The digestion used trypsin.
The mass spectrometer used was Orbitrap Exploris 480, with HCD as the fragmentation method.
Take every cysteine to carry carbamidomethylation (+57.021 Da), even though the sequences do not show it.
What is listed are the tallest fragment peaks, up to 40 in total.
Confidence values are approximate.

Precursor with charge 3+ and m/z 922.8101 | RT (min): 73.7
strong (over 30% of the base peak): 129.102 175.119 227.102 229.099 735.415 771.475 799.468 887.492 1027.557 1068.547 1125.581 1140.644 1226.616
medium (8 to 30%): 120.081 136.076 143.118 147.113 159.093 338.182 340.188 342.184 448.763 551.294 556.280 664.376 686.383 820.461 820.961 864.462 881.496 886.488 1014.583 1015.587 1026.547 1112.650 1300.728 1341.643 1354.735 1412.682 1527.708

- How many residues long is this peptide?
  It contains 25 residues.

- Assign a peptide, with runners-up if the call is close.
  IREVTSIPMIVDADTGFGEAINVYR
Probability correct: 0.99

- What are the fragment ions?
  120.081 imm. F, 136.076 imm. Y, 175.119 y1, 229.099 PM internal, 338.182 y2, 342.184 IPM internal, 448.763 b8^2, 551.294 y4, 556.280 PMIVD internal, 664.376 y5, 686.383 b6, 735.415 y6, 771.475 a7, 799.468 b7, 864.462 y7, 1027.557 b9, 1068.547 y9, 1112.650 a10, 1140.644 b10, 1226.616 y11, 1341.643 y12, 1354.735 b12, 1412.682 y13, 1527.708 y14